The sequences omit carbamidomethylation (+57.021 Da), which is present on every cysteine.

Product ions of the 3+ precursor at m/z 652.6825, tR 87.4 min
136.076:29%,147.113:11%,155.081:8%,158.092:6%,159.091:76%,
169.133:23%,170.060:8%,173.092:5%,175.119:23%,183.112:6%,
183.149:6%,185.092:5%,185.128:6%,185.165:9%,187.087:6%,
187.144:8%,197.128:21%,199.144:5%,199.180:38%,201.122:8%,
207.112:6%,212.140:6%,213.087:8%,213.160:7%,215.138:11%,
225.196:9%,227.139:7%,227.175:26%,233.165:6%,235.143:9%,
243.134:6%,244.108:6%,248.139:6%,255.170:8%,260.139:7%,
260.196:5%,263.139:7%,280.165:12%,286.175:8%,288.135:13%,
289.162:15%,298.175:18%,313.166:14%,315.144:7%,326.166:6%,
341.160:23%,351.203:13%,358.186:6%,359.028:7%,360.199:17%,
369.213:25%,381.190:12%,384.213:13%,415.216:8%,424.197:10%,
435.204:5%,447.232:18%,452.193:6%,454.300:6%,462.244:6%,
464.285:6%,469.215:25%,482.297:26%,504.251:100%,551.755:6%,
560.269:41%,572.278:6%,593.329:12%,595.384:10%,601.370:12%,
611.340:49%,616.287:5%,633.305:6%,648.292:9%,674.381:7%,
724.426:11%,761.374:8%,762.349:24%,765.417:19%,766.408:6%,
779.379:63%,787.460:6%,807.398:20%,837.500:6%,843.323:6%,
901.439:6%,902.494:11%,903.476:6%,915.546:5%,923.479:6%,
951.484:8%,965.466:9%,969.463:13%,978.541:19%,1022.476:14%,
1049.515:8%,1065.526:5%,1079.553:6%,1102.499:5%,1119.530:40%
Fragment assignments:
mz,ion
175.12,y1
289.16,y3
360.20,y4
447.23,y5
504.25,y6
326.17,y7(2+)
779.38,y8
965.47,y9
1022.48,y10
1119.53,y11
560.27,y11(2+)
227.18,b2
595.38,b6
837.50,b8
158.09,y1-17
633.31,y7-18
761.37,y8-18
762.35,y8-17
381.19,y8-18(2+)
1102.50,y11-17
551.76,y11-17(2+)
616.29,y12-17(2+)
199.18,a2
155.08,int. PG
169.13,int. PV-28
173.09,int. TA
183.11,int. VT-18
185.13,int. AL
197.13,int. PV
201.12,int. VT
215.14,int. LE-28
243.13,int. LE
244.11,int. GW
280.17,int. PVT-18
286.18,int. TAL
298.18,int. PVT
315.14,int. WQ
341.16,int. PGW
369.21,int. PVTA
415.22,int. TALE
469.22,int. PGWQ
482.30,int. PVTAL
611.34,int. PVTALE
159.09,Imm-W
First choice: LLPVTALEPGWQFGSAGGR
Reliability: confident
Other possibilities: none found
Modified residues: none
Backbone bonds with an ion: 12 of 18
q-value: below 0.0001
Protein: Myosin XVB (Myo15b, I7HPW8)
Position in protein: 2458-2476
Protein's organism: Mus musculus
Neutral mass: 1955.026 Da

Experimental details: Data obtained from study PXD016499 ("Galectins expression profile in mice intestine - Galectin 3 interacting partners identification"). The biological source of the sample is Mus musculus. Sample details: strain: C57BL/6; material: jejunum enterocytes. The digest was prepared with trypsin. MS2 fragmentation method: HCD.